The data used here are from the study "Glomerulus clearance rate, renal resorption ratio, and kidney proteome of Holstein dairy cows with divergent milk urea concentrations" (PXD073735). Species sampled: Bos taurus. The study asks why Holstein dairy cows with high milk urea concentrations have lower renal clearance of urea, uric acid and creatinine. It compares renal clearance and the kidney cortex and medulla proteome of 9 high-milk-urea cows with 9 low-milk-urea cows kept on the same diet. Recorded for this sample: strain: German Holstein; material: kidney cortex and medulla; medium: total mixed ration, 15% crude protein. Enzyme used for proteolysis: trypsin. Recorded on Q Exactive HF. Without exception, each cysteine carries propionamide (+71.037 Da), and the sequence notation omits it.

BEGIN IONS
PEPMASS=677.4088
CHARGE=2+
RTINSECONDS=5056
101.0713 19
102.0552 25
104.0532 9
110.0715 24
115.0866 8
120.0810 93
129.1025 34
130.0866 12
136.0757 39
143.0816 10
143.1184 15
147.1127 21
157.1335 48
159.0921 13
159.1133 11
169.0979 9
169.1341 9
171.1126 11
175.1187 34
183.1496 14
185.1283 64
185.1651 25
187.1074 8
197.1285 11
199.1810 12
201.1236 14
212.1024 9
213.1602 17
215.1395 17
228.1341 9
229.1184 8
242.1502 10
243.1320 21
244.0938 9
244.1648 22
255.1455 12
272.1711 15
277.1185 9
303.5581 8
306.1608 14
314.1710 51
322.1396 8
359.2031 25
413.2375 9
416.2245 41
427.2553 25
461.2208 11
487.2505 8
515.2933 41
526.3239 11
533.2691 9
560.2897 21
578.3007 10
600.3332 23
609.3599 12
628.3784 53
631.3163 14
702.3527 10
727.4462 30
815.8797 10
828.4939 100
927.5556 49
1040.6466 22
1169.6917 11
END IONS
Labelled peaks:
102.0552: imm E
157.1335: a2
175.1187: y1
185.1283: b2
185.1651: internal-LV-CO
201.1236: internal-VT
213.1602: internal-LV
215.1395: internal-LE-CO
243.1320: internal-LE
255.1455: y2-NH3
272.1711: y2
314.1710: b3
359.2031: y3
416.2245: y4
427.2553: b4
515.2933: y5
526.3239: b5
609.3599: b6-H2O
628.3784: y6
727.4462: y7
828.4939: y8
927.5556: y9
1040.6466: y10
1169.6917: y11
Sequences that fit:
  ALELVTVLVGSPR	almost certain
Modifications: none | Elemental formula: C61H108N16O18 | Precursor mass error: +0.2 ppm | Intensity explained: 55% | Cleavages seen: 11 of 12 | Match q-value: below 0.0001 | Protein: Galactokinase (GALK1, A6H768) | Measured neutral mass: 1352.803 Da | Order taken from the database: A1-L2